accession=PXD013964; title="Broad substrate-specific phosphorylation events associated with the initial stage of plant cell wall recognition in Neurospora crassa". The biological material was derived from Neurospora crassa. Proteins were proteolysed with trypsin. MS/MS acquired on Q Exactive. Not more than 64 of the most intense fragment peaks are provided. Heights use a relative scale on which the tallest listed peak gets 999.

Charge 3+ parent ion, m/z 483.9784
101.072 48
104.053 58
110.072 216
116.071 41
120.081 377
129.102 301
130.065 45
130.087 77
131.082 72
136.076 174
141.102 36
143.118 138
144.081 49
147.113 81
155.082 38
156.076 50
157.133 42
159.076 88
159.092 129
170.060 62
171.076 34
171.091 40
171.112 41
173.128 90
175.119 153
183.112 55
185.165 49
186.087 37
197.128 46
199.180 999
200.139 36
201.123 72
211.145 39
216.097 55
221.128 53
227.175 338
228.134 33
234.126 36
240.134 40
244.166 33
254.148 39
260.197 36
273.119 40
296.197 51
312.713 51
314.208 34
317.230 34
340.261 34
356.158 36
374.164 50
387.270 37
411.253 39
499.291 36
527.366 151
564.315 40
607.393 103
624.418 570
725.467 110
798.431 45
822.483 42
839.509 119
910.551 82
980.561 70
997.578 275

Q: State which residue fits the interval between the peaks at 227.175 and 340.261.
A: The match is leucine or isoleucine (L/I): gap 113.086, residue mass 113.084.

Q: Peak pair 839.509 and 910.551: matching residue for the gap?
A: The gap comes to 71.042. The residue that fits is alanine (A), residue mass 71.037.

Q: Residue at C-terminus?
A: That is lysine (K).

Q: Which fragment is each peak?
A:
147.113 y1 +K
317.230 y2 +R(me)
527.366 y4 +PL
624.418 y5 +P
312.713 y5^2
839.509 y7 +NT
910.551 y8 +A
997.578 y9 +S
499.291 y9^2
227.175 b2 +LI
340.261 b3 +L
129.102 y1-H2O
130.087 y1-NH3
607.393 y5-NH3
822.483 y7-NH3
411.253 y7-H2O^2
980.561 y9-NH3
199.180 a2
131.082 int(SA-CO)
159.076 int(SA)
173.128 int(IS-CO)
183.112 int(IS-H2O)
186.087 int(AN)
201.123 int(IS)
211.145 int(PL)
216.097 int(NT)
273.119 int(SAN)
296.197 int(LIS-H2O)
314.208 int(LIS)
374.164 int(SANT)

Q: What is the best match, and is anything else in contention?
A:
- LILISANTPPLR(me)K (probable, 90%)